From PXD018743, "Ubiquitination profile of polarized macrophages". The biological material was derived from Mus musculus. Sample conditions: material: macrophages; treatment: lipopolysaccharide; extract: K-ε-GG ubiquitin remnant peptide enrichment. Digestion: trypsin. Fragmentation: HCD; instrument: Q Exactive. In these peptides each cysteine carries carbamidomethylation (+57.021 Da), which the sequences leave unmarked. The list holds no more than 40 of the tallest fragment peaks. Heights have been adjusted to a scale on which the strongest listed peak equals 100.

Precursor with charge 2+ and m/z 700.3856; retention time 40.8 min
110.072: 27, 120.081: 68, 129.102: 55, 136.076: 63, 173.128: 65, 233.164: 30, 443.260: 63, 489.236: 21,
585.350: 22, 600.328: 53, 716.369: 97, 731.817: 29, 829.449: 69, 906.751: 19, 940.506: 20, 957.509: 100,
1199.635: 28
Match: SLK[+114.0429]QLNLEGQR, probability 99%
Modifications: a diglycine remnant of ubiquitin on K3
Elemental formula: C58H102N20O20
Calculated mass: 1398.7579 Da
Error: -0.9 ppm
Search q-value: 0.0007
Source protein: Toll-like receptor 13 (Tlr13, Q6R5N8)
Location: 594-604
Taxon: Mus musculus
Observed mass: 1398.757 Da
Marked peaks: y4 at 489.24; y6 at 716.37; y7 at 829.45; y8 at 957.51; y9 at 1199.64; y9(2+) at 600.33; b3 at 443.26; a2 at 173.13